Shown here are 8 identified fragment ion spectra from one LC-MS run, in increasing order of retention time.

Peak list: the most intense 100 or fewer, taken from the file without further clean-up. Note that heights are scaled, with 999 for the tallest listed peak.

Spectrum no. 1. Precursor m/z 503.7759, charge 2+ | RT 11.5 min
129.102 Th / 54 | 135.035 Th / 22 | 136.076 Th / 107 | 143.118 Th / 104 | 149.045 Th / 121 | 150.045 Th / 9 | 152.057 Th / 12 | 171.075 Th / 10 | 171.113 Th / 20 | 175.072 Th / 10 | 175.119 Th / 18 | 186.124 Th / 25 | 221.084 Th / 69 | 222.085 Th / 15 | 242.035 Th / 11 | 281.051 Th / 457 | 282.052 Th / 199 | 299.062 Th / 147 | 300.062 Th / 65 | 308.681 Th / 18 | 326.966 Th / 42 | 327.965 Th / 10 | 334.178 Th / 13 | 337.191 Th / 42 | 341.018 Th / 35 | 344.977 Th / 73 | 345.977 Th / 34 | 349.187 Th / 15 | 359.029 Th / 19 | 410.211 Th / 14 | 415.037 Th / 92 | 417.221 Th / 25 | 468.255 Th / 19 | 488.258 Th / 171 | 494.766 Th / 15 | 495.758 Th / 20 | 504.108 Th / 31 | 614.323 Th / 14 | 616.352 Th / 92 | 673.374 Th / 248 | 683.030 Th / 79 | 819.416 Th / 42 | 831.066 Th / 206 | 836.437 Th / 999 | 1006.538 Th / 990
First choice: AVYGKAQNR
Posterior probability: 0.99
Stretches of unproven order: Q7-N8
Identified fragments:
y7	836.437
p	1006.538
y6	673.374
y4	488.258
imm. Y	136.076
a2	143.118
y5	616.352
y7-NH3	819.416
y6^2	337.191
y3	417.221
int. GK	186.124
b2	171.113
y8^2	468.255
y1	175.119
y5^2	308.681
int. YGK	349.187
p-H2O^2	494.766
y7-NH3^2	410.211
b3	334.178

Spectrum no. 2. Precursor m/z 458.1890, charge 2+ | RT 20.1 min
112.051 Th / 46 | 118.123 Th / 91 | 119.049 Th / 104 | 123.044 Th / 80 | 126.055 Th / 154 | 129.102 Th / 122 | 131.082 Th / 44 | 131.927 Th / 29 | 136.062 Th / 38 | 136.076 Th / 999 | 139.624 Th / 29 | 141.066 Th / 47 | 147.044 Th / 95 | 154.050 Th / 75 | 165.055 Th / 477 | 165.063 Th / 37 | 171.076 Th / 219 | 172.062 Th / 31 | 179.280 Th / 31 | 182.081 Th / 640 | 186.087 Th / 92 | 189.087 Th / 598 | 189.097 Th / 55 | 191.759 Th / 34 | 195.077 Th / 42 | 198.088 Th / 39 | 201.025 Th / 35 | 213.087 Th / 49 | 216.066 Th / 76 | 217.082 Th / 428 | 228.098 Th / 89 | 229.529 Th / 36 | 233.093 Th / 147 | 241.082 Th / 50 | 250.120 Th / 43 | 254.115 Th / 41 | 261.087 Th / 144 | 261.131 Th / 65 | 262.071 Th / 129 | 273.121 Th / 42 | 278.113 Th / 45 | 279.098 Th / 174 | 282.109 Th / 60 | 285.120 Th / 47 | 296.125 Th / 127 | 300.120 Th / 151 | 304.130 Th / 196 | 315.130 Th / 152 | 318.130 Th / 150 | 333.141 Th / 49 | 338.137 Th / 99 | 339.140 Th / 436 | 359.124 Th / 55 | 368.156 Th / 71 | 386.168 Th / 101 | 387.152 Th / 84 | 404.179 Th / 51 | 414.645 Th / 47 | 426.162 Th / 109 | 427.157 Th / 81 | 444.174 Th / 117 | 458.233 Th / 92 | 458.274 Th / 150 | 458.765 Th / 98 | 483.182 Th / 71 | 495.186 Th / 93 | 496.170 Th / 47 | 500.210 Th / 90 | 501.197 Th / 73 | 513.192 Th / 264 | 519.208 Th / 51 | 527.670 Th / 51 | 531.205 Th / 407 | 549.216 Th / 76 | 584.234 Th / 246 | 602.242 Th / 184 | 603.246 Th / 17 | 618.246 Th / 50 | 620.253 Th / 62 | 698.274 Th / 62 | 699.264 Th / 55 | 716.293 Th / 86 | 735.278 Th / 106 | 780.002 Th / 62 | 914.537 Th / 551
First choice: SETSGSANY
Posterior probability: 0.99
Stretches of unproven order: S1-E2, S4-S6
Identified fragments:
imm. Y	136.076
y1	182.081
a2	189.087
b2	217.082
b6-H2O	531.205
b7-H2O	602.242
y2-NH3	279.098
b3-H2O	300.120
b3	318.130
y2	296.125
b5-H2O	444.174
b4-H2O	387.152
b6	549.216
b7	620.253
int. TSGS	333.141
y2-H2O	278.113
int. SAN	273.121
b7-H2O+i	603.246

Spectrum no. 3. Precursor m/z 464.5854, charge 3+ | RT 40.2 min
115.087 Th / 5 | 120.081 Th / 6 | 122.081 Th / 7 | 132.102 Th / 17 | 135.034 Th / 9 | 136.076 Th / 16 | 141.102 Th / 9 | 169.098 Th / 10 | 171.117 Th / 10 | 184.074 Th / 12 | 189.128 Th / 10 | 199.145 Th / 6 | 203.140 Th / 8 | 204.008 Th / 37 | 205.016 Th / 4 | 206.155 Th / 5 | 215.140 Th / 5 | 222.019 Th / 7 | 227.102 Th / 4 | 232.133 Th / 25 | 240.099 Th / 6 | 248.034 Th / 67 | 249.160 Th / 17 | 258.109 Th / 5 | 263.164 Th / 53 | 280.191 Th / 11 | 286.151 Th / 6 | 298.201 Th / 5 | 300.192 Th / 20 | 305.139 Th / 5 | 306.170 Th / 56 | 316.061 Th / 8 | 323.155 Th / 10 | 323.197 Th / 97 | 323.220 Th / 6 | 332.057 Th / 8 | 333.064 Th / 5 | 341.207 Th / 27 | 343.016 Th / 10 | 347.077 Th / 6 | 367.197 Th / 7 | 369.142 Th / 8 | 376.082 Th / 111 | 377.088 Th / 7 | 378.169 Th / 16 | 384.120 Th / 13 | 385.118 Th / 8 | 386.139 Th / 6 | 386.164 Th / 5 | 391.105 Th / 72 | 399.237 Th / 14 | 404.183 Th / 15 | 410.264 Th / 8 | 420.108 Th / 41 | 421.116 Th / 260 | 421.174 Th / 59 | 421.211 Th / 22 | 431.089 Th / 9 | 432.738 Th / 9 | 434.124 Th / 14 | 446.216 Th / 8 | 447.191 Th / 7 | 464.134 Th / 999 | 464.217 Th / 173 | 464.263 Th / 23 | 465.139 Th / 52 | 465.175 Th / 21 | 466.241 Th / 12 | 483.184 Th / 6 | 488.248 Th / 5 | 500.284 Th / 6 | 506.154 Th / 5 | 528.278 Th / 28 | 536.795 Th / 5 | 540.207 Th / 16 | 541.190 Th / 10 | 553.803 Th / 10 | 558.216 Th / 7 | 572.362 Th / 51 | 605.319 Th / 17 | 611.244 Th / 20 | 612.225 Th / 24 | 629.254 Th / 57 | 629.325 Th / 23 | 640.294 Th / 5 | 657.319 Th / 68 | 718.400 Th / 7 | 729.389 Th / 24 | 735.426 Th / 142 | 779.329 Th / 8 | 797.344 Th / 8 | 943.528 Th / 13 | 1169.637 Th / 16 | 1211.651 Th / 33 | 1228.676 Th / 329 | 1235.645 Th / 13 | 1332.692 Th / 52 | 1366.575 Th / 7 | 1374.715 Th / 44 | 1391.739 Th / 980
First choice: REIEELRQRY
Posterior probability: 0.90
Stretches of unproven order: L6-R7, Q8-Y10
Identified fragments:
p	1391.739
y5	735.426
b5	657.319
b4	528.278
a5	629.325
y4-NH3	605.319
imm. Y	136.076
b3	399.237
y9	1235.645
y3	466.241
y8^2	553.803
y6^2	432.738
y5-NH3	718.400
b2	286.151
a4	500.284
b5-NH3	640.294
Likely interfering peptide: QEQGDAPAI/2 at m/z 464.72, with y1 132.102, y2 203.140, b2 258.109, y3 300.192, b3 386.164, b5 558.216, b6 629.254, b8 797.344

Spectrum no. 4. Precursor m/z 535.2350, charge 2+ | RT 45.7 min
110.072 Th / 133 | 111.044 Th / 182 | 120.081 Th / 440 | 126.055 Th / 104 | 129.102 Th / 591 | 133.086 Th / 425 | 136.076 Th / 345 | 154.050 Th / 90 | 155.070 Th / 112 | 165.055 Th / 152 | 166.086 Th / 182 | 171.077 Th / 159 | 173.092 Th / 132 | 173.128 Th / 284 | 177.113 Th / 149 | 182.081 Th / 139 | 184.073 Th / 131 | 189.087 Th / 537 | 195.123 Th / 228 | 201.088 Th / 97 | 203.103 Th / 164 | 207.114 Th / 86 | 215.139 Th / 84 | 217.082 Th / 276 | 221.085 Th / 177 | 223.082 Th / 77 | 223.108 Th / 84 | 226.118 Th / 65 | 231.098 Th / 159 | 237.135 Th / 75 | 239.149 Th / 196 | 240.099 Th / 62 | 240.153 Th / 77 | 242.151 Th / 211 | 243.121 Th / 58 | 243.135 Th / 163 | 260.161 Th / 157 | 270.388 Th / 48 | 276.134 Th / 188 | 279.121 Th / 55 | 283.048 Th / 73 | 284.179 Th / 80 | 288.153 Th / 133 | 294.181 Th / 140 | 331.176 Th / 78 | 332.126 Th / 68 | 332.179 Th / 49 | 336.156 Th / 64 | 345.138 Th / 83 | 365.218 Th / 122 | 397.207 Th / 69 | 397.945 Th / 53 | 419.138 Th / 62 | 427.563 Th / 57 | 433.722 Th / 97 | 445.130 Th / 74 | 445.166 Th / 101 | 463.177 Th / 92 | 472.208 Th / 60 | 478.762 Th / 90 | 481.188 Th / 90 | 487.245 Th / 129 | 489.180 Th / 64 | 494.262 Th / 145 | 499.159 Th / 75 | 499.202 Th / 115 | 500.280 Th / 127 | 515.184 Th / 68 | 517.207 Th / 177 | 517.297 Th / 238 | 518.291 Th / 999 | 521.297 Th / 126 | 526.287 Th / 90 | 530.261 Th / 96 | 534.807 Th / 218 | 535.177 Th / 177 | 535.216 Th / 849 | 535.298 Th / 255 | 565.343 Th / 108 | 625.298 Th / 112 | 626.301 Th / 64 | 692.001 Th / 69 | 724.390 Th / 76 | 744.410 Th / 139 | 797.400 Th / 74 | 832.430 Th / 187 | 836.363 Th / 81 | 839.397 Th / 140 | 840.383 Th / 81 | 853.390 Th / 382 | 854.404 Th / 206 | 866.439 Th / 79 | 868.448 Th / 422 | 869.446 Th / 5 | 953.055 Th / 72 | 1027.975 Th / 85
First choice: SENNMEAKF
Posterior probability: 0.99
Stretches of unproven order: S1-E2
Identified fragments:
a2	189.087
imm. F	120.081
y7	853.390
b2	217.082
y1	166.086
y4	494.262
y2	294.181
y3	365.218
y5	625.298
b4	445.166
y7-NH3	836.363
y5+i	626.301

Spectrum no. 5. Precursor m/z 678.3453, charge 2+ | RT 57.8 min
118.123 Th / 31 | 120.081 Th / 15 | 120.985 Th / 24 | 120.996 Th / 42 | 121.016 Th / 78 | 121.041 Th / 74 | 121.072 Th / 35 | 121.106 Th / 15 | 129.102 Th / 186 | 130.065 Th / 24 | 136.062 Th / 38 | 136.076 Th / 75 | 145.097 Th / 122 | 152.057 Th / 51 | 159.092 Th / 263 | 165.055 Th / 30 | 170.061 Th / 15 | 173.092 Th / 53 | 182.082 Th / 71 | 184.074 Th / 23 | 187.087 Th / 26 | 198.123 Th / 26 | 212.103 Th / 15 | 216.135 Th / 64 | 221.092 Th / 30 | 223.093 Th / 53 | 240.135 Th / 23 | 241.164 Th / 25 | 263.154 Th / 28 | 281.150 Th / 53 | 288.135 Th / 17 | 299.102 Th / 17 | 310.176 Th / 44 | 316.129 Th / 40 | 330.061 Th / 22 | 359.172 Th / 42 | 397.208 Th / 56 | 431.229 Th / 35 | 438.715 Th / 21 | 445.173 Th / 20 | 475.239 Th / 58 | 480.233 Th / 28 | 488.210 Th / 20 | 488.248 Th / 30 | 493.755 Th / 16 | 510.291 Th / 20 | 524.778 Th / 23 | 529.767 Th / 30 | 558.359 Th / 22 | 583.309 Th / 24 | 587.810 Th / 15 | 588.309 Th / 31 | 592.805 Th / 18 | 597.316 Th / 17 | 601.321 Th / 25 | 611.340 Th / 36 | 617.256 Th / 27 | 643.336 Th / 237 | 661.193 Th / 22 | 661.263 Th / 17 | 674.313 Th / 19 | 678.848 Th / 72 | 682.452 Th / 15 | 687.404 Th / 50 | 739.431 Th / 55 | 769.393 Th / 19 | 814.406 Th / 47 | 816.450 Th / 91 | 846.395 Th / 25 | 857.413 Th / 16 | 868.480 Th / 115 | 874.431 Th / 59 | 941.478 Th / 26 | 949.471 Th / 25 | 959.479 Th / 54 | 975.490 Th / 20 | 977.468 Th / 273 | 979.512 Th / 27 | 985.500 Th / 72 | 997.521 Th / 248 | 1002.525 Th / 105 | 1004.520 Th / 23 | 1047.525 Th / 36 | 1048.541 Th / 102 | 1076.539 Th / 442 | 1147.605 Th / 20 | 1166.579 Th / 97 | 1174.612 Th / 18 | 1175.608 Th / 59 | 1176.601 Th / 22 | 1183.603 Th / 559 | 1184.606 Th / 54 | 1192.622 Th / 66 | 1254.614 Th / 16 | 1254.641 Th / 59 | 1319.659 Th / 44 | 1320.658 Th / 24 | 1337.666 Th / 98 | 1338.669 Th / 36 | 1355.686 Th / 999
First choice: TAWEEKTLSKY
Posterior probability: 0.99
Stretches of unproven order: none
Identified fragments:
p	1355.686
y9	1183.603
imm. W	159.092
y8	997.521
a2	145.097
y7	868.480
y9-NH3	1166.579
imm. Y	136.076
y1	182.082
y10	1254.641
y3	397.208
y6	739.431
b8	959.479
y9+i	1184.606
b2	173.092
y2	310.176
b3	359.172
y5	611.340
b5	617.256
y8-H2O	979.512
b8-H2O	941.478
b7	846.395
int. WEE	445.173
b4	488.210
y4	510.291
b10	1174.612
b10^2	587.810

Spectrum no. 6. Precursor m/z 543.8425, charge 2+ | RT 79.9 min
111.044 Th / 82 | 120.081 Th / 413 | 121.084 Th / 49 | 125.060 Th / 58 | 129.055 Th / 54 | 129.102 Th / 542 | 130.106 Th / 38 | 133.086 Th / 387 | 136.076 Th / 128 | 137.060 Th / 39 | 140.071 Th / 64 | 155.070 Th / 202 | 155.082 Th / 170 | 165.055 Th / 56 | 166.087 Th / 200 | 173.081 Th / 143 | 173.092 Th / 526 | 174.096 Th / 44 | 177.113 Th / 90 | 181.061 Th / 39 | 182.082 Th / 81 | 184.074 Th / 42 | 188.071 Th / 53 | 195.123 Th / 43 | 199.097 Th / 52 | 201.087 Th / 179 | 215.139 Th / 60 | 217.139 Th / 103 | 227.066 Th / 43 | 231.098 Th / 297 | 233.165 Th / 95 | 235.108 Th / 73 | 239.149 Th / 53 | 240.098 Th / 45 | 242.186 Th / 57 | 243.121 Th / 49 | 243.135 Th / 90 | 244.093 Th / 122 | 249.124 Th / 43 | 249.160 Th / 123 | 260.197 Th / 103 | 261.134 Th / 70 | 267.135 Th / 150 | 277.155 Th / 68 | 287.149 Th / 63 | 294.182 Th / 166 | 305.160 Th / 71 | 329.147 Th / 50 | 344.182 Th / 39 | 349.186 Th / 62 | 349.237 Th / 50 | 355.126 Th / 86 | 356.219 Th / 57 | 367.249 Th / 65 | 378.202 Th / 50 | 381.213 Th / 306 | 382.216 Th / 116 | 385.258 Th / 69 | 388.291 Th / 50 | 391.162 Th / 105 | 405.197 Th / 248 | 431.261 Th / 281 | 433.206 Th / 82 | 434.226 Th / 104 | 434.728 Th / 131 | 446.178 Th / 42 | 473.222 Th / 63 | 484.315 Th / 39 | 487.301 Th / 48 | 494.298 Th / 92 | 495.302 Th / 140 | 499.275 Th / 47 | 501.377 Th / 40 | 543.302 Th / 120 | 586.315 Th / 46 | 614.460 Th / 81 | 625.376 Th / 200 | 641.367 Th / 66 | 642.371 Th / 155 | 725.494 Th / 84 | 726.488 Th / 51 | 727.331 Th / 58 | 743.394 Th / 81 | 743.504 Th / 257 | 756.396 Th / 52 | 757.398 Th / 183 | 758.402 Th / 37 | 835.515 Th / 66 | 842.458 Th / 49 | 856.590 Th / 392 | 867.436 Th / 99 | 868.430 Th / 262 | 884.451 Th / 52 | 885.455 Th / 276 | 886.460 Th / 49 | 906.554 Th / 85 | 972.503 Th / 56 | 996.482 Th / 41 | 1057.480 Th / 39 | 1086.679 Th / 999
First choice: TEIEILKKL
Posterior probability: 0.90
Stretches of unproven order: T1-E2, K8-L9
Identified fragments:
p	1086.679
y7	856.590
b2	231.098
y6	743.504
y2	260.197
y6-H2O	725.494
y5	614.460
b4	473.222
y2-H2O	242.186
y3	388.291
b5	586.315
y4	501.377
y8-H2O^2	484.315
b3	344.182
Likely interfering peptide: AEQDFISKF/2 at m/z 542.77, with y1 166.087, b2 201.087, y2 294.182, b3 329.147, y3 381.213, y4 494.298, y5 641.367, y6 756.396, y7 884.451

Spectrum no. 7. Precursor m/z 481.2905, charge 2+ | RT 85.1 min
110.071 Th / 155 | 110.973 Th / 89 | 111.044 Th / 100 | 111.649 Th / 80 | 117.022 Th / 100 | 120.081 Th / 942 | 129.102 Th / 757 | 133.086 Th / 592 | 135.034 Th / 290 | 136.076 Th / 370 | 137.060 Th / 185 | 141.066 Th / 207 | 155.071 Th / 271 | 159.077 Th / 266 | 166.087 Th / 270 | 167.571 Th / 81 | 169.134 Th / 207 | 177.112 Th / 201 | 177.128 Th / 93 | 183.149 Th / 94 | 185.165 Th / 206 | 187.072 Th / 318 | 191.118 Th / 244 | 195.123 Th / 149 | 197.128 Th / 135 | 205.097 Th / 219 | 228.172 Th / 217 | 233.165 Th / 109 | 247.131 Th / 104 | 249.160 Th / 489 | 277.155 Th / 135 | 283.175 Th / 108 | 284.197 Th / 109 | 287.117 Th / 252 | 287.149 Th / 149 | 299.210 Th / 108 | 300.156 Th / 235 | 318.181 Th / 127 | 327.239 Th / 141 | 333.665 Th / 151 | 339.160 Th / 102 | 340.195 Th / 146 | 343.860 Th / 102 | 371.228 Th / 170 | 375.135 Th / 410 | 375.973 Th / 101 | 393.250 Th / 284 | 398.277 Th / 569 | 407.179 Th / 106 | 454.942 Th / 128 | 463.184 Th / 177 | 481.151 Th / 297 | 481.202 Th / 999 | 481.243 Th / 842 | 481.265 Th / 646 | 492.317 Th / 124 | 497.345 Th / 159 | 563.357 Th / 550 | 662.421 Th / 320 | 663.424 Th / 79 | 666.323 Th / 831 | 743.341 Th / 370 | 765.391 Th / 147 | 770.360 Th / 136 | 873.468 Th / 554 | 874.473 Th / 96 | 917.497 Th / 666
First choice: GELVAVKVF
Posterior probability: 0.99
Stretches of unproven order: G1-E2, K7-V8
Identified fragments:
imm. F	120.081
int. VAVK	398.277
y5	563.357
y6	662.421
b2	187.072
y3	393.250
y1	166.087
a2	159.077
b3	300.156
int. VKV	327.239
y4	492.317
int. LVA	284.197
int. AVK	299.210
y6+i	663.424

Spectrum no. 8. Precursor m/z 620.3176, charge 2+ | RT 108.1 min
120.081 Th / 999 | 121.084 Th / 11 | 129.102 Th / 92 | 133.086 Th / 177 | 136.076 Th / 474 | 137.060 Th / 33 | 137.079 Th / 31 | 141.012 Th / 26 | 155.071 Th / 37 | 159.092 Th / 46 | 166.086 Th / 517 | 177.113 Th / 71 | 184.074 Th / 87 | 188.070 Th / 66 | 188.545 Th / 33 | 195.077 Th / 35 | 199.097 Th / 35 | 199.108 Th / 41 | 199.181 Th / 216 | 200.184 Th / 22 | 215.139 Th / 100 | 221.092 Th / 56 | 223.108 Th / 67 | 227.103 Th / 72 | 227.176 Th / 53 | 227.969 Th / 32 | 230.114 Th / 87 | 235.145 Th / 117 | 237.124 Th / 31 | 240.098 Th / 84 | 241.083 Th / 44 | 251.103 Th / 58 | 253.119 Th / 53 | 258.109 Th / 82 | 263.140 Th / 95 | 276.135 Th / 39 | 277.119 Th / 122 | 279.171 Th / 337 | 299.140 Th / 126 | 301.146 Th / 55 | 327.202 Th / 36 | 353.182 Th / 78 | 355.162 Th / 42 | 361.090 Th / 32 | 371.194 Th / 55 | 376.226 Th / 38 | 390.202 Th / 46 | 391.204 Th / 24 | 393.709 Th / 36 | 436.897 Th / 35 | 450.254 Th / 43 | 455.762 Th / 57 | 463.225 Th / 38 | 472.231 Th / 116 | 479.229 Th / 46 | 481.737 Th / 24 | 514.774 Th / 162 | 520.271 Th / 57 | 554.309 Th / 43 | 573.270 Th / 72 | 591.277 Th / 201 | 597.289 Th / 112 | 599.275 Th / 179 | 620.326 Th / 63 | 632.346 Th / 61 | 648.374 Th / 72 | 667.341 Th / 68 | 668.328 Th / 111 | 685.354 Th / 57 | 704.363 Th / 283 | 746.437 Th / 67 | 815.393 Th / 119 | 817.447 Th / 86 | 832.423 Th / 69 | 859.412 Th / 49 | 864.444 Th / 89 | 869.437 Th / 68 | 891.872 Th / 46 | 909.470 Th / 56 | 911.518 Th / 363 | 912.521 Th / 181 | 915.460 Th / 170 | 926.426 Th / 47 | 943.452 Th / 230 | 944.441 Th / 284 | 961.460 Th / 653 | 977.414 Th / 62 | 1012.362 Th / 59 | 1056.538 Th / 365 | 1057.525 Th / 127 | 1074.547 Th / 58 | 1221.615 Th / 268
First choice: QEIKDAFELF
Posterior probability: 0.99
Stretches of unproven order: Q1-E2, K4-A6
Identified fragments:
imm. F	120.081
b8	961.460
y1	166.086
b9-H2O	1056.538
y2	279.171
b8-NH3	944.441
b8-H2O	943.452
b9-NH3	1057.525
int. FE	277.119
b7-NH3	815.393
b8-H2O^2	472.231
b5-NH3	597.289
b6-NH3	668.328
a2	230.114
b2-H2O	240.098
b2	258.109
b3-H2O	353.182
b7	832.423
b6-H2O	667.341
y7	869.437
b9	1074.547
b6	685.354
b3	371.194
y3-H2O	390.202
b2-NH3	241.083
y3-H2O+i	391.204
imm. F+i	121.084

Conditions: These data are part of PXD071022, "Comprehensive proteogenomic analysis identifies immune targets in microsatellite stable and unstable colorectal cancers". Organism: Homo sapiens. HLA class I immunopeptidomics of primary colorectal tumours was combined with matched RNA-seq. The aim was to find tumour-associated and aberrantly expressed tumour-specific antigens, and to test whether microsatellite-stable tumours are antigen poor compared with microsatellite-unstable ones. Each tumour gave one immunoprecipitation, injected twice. Sample details: material: primary tumor tissue (sigmoid colon); clinical group: colon adenocarcinoma; extract: HLA class I peptides (W6/32 immunoprecipitation). No protease was used to prepare these peptides. Instrument used: Orbitrap Ascend.